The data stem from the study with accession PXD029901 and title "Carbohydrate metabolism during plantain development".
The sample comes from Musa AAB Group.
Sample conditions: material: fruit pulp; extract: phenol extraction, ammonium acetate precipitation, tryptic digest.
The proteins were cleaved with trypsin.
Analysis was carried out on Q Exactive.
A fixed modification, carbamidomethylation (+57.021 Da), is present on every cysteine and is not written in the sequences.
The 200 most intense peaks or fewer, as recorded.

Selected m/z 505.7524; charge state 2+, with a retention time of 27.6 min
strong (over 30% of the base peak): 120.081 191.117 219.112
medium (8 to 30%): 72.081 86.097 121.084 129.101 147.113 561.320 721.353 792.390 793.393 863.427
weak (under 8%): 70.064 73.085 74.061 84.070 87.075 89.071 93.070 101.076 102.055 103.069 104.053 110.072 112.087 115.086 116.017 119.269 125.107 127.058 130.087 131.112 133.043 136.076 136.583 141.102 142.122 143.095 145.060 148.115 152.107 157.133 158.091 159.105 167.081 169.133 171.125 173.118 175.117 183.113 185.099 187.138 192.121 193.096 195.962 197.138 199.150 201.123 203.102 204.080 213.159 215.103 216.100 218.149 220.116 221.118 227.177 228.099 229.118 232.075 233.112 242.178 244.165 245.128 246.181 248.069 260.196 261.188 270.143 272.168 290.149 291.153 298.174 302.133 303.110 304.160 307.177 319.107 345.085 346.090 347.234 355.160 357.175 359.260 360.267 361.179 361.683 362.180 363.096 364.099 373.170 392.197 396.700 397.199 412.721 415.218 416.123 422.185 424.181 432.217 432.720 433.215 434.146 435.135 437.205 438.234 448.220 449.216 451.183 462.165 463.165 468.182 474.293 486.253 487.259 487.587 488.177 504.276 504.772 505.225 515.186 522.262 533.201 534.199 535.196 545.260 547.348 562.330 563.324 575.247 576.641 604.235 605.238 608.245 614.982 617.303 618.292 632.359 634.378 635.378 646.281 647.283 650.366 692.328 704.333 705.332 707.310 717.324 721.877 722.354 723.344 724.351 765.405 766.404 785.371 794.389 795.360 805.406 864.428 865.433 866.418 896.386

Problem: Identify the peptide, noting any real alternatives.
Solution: FAACSDVLK, 99%

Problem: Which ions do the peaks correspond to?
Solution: Imm-V = 72.08; Imm-V isotope = 73.09; Imm-L/I = 86.10; Imm-F = 120.08; Imm-F isotope = 121.08; y1-H2O = 129.10; y1-NH3 = 130.09; Imm-C(cam) = 133.04; y1 = 147.11; y1 isotope = 148.12; a2 = 191.12; a2 isotope = 192.12; int AC-CO = 204.08; int VL = 213.16; int DV = 215.10; b2 = 219.11; b2 isotope = 220.12; b2 2nd isotope = 221.12; int AC = 232.08; int CS = 248.07; y2 = 260.20; b3 = 290.15; b3 isotope = 291.15; int SDV = 302.13; int AAC = 303.11; int ACS = 319.11; int CSD-H2O = 345.09; int CSD-H2O isotope = 346.09; y3 = 359.26; y6 2+ = 361.18; y6 2+ isotope = 361.68; int CSD = 363.10; int CSD isotope = 364.10; y7 2+ = 396.70; y7 2+ isotope = 397.20; int SDVL = 415.22; y8 2+ = 432.22; y8 2+ isotope = 432.72; int CSDV = 462.17; int CSDV isotope = 463.17; y4 = 474.29; y5 = 561.32; y6-NH3 = 704.33; y6 = 721.35; y6 isotope = 722.35; y7 = 792.39; y7 isotope = 793.39; y8 = 863.43; y8 isotope = 864.43; y8 2nd isotope = 865.43

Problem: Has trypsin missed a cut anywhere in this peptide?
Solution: None were missed.

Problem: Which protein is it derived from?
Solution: (wild Malaysian banana) hypothetical protein (GSMUA_05650.1, A0A804L9K9, Musa acuminata), residues 63 to 71; number of other genes with the same peptide: 1.

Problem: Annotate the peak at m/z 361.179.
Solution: The signal at m/z 361.179 is annotated y6 2+: the last 6 residues (CSDVLK), charge 2+.